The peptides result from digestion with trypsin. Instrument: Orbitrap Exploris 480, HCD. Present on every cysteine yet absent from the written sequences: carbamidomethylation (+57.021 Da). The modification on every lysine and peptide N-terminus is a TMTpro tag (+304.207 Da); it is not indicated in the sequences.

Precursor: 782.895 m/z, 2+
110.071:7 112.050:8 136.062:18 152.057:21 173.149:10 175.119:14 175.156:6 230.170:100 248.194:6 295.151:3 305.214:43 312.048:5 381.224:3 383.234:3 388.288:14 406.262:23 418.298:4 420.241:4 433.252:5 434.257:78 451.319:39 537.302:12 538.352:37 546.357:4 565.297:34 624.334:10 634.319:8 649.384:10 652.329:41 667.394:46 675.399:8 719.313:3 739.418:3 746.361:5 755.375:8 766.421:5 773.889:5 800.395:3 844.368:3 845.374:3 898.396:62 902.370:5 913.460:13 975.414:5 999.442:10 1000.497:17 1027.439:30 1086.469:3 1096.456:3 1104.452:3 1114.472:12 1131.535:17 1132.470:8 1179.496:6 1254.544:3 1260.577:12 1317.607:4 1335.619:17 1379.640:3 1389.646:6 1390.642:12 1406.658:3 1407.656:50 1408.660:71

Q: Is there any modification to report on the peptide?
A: No, none to report.

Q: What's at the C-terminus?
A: It is lysine (K).

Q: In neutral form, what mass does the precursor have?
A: It comes to 1563.775 Da, via (m/z − 1.00728) × 2.

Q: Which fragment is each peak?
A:
451.319: y1 +K
538.352: y2 +S
667.394: y3 +E
913.460: y5 +MD
1000.497: y6 +S
1131.535: y7 +M
434.257: b1 +E
565.297: b2 +M
652.329: b3 +S
898.396: b5 +MD
1027.439: b6 +E
1114.472: b7 +S
649.384: y3-H2O
634.319: b3-H2O
1096.456: b7-H2O
406.262: a1
537.302: a2
624.334: a3
999.442: a6
1086.469: a7
773.889: prec-H2O++
305.214: intact tag

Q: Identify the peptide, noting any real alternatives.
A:
#1 EMSMDESK | 0.99

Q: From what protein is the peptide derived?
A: Leiomodin-1 (LMOD1, P29536), residues 83 to 90.

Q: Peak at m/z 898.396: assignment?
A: What appears at m/z 898.396 is b5, namely the first 5 residues (EMSMD), charge 1+.

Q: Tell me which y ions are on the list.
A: y1, y2, y3, y5, y6 and y7.

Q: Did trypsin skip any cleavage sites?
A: Zero.